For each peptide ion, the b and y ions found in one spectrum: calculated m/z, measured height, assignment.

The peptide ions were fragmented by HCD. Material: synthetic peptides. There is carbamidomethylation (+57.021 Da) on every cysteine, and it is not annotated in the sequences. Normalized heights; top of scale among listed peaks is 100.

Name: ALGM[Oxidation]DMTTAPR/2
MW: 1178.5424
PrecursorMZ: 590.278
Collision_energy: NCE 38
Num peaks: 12
175.119 23 y1
185.128 72 b2
242.150 81 b3
272.172 68 y2
343.209 46 y3
444.257 67 y4
469.707 4 y8(2+)
545.304 100 y5
676.345 46 y6
791.372 53 y7
938.407 7 y8
995.428 47 y9

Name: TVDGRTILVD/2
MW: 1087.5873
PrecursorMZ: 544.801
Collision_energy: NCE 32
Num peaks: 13
134.045 6 y1
201.123 22 b2
233.113 23 y2
316.150 38 b3
372.206 14 b7(2+)
529.273 5 b5
630.321 8 b6
743.405 44 b7
773.452 14 y7
856.489 100 b8
888.479 96 y8
955.557 5 b9
987.547 3 y9

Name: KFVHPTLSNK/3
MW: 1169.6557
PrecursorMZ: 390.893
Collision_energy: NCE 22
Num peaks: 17
147.113 6 y1
256.653 6 b4(2+)
261.156 1 y2
330.190 100 y6(2+)
348.188 4 y3
355.703 3 b6(2+)
375.239 1 b3
398.719 13 y7(2+)
448.253 6 y8(2+)
455.761 3 b8(2+)
461.272 13 y4
512.298 31 b4
512.782 9 b9(2+)
521.788 43 y9(2+)
562.320 10 y5
659.372 17 y6
796.431 1 y7

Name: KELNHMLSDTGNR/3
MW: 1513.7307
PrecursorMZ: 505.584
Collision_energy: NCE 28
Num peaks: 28
175.119 7 y1
224.119 1 y4(2+)
258.145 1 b2
289.162 9 y2
311.669 46 b5(2+)
325.149 1 y6(2+)
346.183 10 y3
371.229 1 b3
377.189 42 b6(2+)
381.691 2 y7(2+)
433.731 36 b7(2+)
447.231 41 y4
477.247 12 b8(2+)
485.272 3 b4
515.740 10 y9(2+)
534.761 12 b9(2+)
562.258 24 y5
572.762 7 y10(2+)
585.285 3 b10(2+)
622.331 57 b5
629.304 20 y11(2+)
649.290 100 y6
693.825 44 y12(2+)
753.371 9 b6
762.374 77 y7
866.455 2 b7
893.415 14 y8
1030.474 1 y9

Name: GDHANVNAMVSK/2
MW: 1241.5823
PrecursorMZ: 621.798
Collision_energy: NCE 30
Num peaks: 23
147.113 26 y1
234.145 93 y2
310.115 72 b3
333.213 31 y3
354.657 2 b7(2+)
381.152 42 b4
390.175 14 b8(2+)
455.695 5 b9(2+)
464.254 14 y4
495.195 18 b5
535.291 9 y5
535.774 100 y10(2+)
593.288 13 y11(2+)
594.263 25 b6
649.334 30 y6
708.306 11 b7
748.402 22 y7
779.343 48 b8
862.445 70 y8
910.384 56 b9
933.482 72 y9
1009.452 35 b10
1096.484 7 b11

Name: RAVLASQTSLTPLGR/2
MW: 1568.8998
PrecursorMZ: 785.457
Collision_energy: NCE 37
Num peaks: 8
175.119 100 y1
442.277 43 y4
1027.589 29 b10
1059.579 43 y10
1128.637 57 b11
1130.616 43 y11
1243.700 29 y12
1413.806 29 y14

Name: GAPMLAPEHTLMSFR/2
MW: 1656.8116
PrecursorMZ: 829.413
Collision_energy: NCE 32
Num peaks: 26
175.119 3 y1
226.119 15 b3
322.187 2 y2
357.159 12 b4
409.219 4 y3
446.229 6 y7(2+)
470.243 13 b5
510.750 1 y8(2+)
540.260 4 y4
541.280 9 b6
559.277 19 y9(2+)
559.787 4 b11(2+)
594.795 12 y10(2+)
651.337 4 y11(2+)
653.344 4 y5
716.857 2 y12(2+)
754.392 8 y6
765.384 20 y13(2+)
891.451 12 y7
1020.493 4 y8
1117.546 100 y9
1118.566 24 b11
1188.583 37 y10
1301.667 14 y11
1432.708 5 y12
1529.760 1 y13

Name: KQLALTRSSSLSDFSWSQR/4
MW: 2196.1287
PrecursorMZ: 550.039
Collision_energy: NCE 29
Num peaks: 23
175.119 15 y1
257.161 2 b2
288.648 9 y4(2+)
303.178 8 y2
332.164 6 y5(2+)
370.245 3 b3
390.210 56 y3
405.698 3 y6(2+)
441.282 1 b4
512.279 3 b14(3+)
536.809 23 b10(2+)
541.290 20 b15(3+)
576.289 62 y4
593.351 14 b11(2+)
636.867 13 b12(2+)
663.321 48 y5
690.352 8 y18(3+)
694.381 100 b13(2+)
767.915 18 b14(2+)
771.868 2 y13(2+)
810.389 6 y6
811.431 13 b15(2+)
925.416 3 y7

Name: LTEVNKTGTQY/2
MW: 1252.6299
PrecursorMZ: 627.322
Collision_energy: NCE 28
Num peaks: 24
182.081 24 y1
215.139 71 b2
310.140 13 y2
344.182 32 b3
411.187 3 y3
443.250 12 b4
455.735 4 y8(2+)
468.209 2 y4
472.756 2 b9(2+)
520.256 4 y9(2+)
536.785 8 b10(2+)
557.293 6 b5
569.257 16 y5
570.780 15 y10(2+)
685.388 4 b6
697.352 24 y6
786.436 7 b7
811.394 97 y7
843.457 4 b8
910.463 73 y8
944.505 17 b9
1039.505 100 y9
1072.563 9 b10
1140.553 23 y10

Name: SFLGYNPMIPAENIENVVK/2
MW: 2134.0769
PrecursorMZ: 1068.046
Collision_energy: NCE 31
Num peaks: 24
147.113 2 y1
235.108 15 b2
246.181 3 y2
345.250 1 y3
348.192 6 b3
405.213 11 b4
459.293 6 y4
556.801 2 y10(2+)
568.277 6 b5
588.335 6 y5
682.320 7 b6
701.419 2 y6
727.390 2 y13(2+)
779.372 2 b7
815.462 6 y7
910.413 4 b8
944.505 3 y8
1015.542 2 y9
1023.497 5 b9
1112.595 100 y10
1225.679 9 y11
1356.719 3 y12
1453.772 30 y13
1567.815 5 y14

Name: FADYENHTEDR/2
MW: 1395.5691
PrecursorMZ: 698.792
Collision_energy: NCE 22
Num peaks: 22
175.119 27 y1
219.113 17 b2
290.146 50 y2
329.151 7 y5(2+)
334.140 39 b3
419.188 15 y3
497.203 8 b4
520.236 37 y4
532.226 83 y8(2+)
589.739 100 y9(2+)
625.258 39 y10(2+)
626.246 17 b5
657.295 28 y5
740.289 7 b6
771.338 53 y6
877.348 19 b7
900.381 39 y7
978.395 9 b8
1063.444 16 y8
1107.438 29 b9
1178.471 29 y9
1222.465 21 b10